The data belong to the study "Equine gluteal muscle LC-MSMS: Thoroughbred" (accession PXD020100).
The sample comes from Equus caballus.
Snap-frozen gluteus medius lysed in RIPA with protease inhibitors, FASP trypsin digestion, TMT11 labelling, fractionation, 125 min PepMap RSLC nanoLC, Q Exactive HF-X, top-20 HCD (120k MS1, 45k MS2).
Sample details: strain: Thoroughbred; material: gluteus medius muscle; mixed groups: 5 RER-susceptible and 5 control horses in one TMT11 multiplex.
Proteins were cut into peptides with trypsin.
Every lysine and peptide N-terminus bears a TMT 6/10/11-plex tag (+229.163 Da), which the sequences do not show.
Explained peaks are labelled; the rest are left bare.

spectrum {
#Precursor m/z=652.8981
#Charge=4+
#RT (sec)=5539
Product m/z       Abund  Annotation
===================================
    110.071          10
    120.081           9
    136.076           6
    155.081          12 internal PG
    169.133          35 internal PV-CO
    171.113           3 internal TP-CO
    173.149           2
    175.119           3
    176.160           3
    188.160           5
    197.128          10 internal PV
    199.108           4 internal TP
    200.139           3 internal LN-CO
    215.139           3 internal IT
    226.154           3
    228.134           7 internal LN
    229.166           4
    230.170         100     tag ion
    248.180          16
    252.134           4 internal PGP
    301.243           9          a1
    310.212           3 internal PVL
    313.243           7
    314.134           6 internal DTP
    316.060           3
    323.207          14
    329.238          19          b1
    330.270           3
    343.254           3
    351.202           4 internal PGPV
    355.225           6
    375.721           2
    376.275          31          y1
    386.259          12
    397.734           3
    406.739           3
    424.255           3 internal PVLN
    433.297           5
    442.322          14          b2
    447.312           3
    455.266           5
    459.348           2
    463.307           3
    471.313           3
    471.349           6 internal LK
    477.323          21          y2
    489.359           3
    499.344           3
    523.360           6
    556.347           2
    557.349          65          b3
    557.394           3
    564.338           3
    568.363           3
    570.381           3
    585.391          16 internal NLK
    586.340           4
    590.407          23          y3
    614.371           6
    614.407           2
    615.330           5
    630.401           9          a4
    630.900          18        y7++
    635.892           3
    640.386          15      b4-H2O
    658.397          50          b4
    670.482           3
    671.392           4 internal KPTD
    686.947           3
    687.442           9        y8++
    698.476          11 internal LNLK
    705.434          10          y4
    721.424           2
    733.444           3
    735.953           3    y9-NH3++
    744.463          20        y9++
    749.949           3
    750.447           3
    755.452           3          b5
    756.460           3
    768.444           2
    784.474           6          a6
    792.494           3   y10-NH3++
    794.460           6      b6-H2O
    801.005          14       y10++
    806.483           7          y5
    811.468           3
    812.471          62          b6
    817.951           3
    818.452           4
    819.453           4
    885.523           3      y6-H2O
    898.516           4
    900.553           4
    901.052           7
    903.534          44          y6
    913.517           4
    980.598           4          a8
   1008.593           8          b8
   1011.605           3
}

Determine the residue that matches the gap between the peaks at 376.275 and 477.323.
That is a gap of 101.048, so it matches threonine (T) (residue mass 101.048).

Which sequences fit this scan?
1) VLDTPGPVLNLKPTDITK (0.99)

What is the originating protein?
Titin (TTN, A0A5F5PKC5), residues 21754 to 21771.